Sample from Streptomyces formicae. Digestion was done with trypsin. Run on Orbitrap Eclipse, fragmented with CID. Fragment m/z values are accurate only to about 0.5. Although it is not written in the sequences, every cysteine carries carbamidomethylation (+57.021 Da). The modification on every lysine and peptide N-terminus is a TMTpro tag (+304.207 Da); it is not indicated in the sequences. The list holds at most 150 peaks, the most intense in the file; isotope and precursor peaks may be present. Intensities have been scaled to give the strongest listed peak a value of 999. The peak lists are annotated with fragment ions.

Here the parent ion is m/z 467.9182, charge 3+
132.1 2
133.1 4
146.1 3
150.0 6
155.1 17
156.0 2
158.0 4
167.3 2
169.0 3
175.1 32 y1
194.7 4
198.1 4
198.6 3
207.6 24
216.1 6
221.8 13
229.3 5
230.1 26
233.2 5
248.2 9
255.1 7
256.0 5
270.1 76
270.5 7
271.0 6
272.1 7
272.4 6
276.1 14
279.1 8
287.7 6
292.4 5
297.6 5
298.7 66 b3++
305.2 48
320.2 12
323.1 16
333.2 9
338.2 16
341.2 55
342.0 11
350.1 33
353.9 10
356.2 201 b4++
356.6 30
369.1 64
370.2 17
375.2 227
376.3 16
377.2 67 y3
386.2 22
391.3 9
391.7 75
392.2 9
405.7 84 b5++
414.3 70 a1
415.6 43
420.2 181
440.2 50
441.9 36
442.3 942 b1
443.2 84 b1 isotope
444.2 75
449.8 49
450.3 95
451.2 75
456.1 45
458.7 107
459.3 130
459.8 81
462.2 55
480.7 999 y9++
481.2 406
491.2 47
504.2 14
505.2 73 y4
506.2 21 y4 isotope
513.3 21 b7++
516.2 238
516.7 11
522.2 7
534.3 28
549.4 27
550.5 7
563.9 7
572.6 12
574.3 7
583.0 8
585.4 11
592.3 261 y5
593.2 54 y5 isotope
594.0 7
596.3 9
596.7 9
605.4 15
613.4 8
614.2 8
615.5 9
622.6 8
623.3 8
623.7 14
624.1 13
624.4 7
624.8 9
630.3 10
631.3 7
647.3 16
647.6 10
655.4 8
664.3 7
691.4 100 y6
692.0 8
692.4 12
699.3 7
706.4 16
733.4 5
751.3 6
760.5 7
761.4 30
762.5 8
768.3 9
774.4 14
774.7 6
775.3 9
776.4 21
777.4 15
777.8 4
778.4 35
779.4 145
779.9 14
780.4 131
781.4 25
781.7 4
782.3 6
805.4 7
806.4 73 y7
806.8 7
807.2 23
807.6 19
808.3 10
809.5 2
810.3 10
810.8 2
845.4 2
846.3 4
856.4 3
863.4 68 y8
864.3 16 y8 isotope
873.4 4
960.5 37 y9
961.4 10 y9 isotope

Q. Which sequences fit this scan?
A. {"HPGDVSQTTR": "high"}